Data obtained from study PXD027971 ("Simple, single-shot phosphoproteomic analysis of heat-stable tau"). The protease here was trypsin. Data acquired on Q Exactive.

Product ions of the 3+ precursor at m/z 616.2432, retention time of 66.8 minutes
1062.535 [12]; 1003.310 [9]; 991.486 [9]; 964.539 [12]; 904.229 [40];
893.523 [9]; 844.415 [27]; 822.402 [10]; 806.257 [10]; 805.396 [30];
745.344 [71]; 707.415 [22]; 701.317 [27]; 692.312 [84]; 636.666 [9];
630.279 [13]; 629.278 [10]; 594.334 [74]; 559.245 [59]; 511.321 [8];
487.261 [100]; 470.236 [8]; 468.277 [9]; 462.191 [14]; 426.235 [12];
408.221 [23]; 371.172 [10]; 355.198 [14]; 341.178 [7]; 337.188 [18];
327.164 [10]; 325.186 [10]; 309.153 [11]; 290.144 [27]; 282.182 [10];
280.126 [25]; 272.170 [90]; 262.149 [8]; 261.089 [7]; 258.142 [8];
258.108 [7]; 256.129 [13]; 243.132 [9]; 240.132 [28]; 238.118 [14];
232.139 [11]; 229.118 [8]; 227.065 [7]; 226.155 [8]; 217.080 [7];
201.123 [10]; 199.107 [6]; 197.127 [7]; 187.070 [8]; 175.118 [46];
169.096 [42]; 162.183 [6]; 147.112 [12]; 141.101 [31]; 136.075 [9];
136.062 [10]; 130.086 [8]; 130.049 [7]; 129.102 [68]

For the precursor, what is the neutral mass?
Subtract 1.00728 from the m/z and multiply the result by 3: 1845.708 Da.

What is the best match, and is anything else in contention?
1. VPS[Phospho]S[Phospho]DEEVVEEPQSR (99%)

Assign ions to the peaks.
175.118 = y1; 262.149 = y2; 487.261 = y4; 745.344 = y6; 844.415 = y7; 197.127 = b2; 904.229 = b7; 1003.310 = b8; 470.236 = y4-NH3; 806.257 = b7-H3PO4

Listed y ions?
y1, y2, y4, y6 and y7.